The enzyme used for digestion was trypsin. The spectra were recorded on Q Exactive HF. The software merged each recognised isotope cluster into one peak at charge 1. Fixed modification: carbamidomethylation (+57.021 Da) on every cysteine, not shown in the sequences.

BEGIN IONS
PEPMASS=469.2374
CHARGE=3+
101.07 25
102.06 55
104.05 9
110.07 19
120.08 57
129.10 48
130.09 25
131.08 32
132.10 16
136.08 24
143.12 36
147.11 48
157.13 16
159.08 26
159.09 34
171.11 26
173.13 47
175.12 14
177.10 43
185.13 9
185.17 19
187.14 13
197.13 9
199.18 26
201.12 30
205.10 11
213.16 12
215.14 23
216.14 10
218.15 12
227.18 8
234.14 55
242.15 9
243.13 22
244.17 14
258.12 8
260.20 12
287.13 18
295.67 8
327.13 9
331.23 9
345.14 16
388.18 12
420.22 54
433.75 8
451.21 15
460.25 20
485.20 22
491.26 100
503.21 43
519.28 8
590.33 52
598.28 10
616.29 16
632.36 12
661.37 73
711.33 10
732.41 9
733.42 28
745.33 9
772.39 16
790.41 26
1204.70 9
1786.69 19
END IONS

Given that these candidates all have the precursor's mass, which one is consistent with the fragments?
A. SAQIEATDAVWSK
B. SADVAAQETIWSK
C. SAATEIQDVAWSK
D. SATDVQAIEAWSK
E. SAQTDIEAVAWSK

E, which is SAQTDIEAVAWSK.

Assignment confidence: secure, 99%
Assigned peaks: y1 147.11, y2 234.14, y3 420.22, y4 491.26, y5 590.33, y5²⁺ 295.67, y6 661.37, y7 790.41, b2 159.08, b3 287.13, b4 388.18, b5 503.21, b6 616.29, b7 745.33, y1-H2O 129.10, y1-NH3 130.09, y2-H2O 216.14, y7-H2O 772.39, b5-H2O 485.20, b6-H2O 598.28, a2 131.08, internal AV-CO 143.12, internal AV 171.11, internal IE-CO 215.14, internal AVA 242.15, internal IE 243.13, internal AW 258.12, internal QTD-H2O 327.13, internal QTD 345.14, immonium Q 101.07, immonium E 102.06, immonium W 159.09